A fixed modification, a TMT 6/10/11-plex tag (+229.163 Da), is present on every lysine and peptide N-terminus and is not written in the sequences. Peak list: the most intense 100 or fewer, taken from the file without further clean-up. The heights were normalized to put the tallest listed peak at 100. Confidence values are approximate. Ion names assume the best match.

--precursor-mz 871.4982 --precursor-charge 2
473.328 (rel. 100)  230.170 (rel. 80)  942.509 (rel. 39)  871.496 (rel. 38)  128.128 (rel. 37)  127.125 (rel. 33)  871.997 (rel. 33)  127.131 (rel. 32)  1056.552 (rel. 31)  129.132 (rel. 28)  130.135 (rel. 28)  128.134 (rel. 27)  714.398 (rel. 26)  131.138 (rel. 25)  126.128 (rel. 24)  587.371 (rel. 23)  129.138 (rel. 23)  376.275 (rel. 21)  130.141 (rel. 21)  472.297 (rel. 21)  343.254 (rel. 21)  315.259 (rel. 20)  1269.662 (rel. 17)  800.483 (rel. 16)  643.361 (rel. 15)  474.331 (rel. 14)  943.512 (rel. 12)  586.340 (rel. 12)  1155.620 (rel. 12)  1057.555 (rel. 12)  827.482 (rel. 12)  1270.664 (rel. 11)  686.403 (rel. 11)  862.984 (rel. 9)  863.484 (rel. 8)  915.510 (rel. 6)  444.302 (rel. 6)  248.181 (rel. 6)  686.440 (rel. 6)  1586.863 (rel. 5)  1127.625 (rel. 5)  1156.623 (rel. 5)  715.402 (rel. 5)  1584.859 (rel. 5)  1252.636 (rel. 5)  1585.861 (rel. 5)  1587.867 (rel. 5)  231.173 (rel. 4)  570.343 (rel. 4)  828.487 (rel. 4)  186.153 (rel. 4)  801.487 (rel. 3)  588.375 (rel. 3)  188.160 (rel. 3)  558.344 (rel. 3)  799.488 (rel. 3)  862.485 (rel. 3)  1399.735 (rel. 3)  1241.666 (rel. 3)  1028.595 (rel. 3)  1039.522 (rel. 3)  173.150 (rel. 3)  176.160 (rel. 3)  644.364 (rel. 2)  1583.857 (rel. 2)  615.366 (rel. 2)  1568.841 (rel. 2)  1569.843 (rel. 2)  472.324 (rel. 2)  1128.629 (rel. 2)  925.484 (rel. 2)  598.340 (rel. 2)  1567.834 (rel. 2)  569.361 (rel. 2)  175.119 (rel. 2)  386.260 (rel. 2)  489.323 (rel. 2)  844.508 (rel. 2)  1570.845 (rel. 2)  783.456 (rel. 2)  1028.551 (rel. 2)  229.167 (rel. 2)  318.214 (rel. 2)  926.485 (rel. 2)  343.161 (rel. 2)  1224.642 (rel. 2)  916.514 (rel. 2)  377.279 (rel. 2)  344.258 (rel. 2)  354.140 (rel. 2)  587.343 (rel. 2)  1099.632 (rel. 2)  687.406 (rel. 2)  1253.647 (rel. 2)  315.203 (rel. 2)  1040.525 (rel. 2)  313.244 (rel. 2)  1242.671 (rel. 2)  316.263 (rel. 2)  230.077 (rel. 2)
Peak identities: y1 +K = 376.275, y2 +P = 473.328, y3 +N = 587.371, y4 +V = 686.440, y5 +N = 800.483, y6 +D = 915.510, y7 +L = 1028.595, y8 +A = 1099.632, y11 +ENG = 1399.735, b1 +I = 343.254, b2 +E = 472.297, b3 +N = 586.340, b4 +G = 643.361, b5 +A = 714.398, b6 +L = 827.482, b7 +D = 942.509, b8 +N = 1056.552, b9 +V = 1155.620, b10 +N = 1269.662, y3-H2O = 569.361, y3-NH3 = 570.343, y5-NH3 = 783.456, b7-NH3 = 925.484, b8-NH3 = 1039.522, b10-NH3 = 1252.636, a1 = 315.259, a2 = 444.302, a3 = 558.344, a4 = 615.366, a5 = 686.403, a6 = 799.488, a8 = 1028.551, a9 = 1127.625, a10 = 1241.666, p-H2O^2+ = 862.485, p-NH3^2+ = 862.984, p^2+ = 871.496, internal DN = 230.077, internal LDN = 343.161, cleaved tag = 230.170, reporter = 126.128, reporter = 127.125, reporter = 127.131, reporter = 128.128, reporter = 128.134, reporter = 129.132, reporter = 129.138, reporter = 130.135, reporter = 130.141, reporter = 131.138, cleaved tag 13C = 231.173, a1 13C = 316.263, b1 13C = 344.258, y1 13C = 377.279, y2 13C = 474.331, b3 13C = 587.343, y3 13C = 588.375, b4 13C = 644.364, a5 13C = 687.406, b5 13C = 715.402, y5 13C = 801.487, b6 13C = 828.487, p-NH3^2+ 13C = 863.484, p^2+ 13C = 871.997, y6 13C = 916.514, b7-NH3 13C = 926.485, b7 13C = 943.512, b8-NH3 13C = 1040.525, b8 13C = 1057.555, a9 13C = 1128.629, b9 13C = 1156.623, a10 13C = 1242.671, b10-NH3 13C = 1253.647, b10 13C = 1270.664
Peptide matches:
* IENGALDNVNPK | firm
Chemical formula: C70[13C]8H130N18[15N]2O24
Calculated monoisotopic mass: 1740.9776 Da
Share of listed intensity explained: 93%
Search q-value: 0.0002
Protein match: Platelet-activating factor acetylhydrolase IB subunit beta homolog (Paf-AHalpha, Q9VXP4)
Location: 80-91
Precursor neutral mass: 1740.982 Da
Residues the ladder does not order: none

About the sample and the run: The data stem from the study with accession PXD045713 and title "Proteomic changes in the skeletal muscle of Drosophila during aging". The sample is from Drosophila melanogaster. Sample conditions: run type: fraction series; strain: w1118; material: thorax (skeletal muscle), male; mixed conditions: age 1 week and 8 weeks; fraction: 13. Proteins were subjected to digestion with trypsin. These are HCD spectra acquired on Orbitrap Fusion.